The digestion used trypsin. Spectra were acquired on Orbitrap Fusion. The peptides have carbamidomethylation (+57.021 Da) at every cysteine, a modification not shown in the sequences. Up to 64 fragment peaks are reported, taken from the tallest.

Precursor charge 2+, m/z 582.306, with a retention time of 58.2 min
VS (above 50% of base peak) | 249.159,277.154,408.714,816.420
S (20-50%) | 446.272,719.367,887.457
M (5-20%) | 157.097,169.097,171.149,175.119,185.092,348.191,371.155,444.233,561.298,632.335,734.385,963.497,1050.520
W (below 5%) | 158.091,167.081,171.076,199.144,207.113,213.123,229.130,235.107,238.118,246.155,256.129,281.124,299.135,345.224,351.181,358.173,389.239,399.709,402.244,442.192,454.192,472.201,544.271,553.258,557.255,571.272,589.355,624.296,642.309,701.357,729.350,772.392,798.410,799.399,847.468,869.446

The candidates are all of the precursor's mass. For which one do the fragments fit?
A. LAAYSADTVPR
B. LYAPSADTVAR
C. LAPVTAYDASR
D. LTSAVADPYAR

Candidate B. Per candidate, the matched b and y ions number 2 for A, 14 for B, 2 for C and 3 for D.

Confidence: 0.99
Fragment matches: 816.420 is y8; 249.159 is a2; 277.154 is b2; 408.714 is y8^2; 887.457 is y9; 719.367 is y7; 446.272 is y4; 632.335 is y6; 561.298 is y5; 175.119 is y1; 185.092 is internal-PS; 1050.520 is y10; 348.191 is b3; 157.097 is internal-PS-CO; 371.155 is internal-PSAD; 169.097 is internal-AP; 444.233 is y9^2; 799.399 is y8-NH3; 256.129 is internal-APS; 238.118 is internal-APS-H2O; 798.410 is y8-H2O; 701.357 is y7-H2O; 345.224 is y3; 207.113 is internal-YA-CO; 399.709 is y8-H2O^2; 869.446 is y9-H2O; 229.130 is y2-NH3; 246.155 is y2; 167.081 is internal-PS-H2O; 571.272 is internal-PSADTV; 235.107 is internal-YA; 472.201 is internal-PSADT; 544.271 is y5-NH3; 158.091 is y1-NH3; 351.181 is y7-H2O^2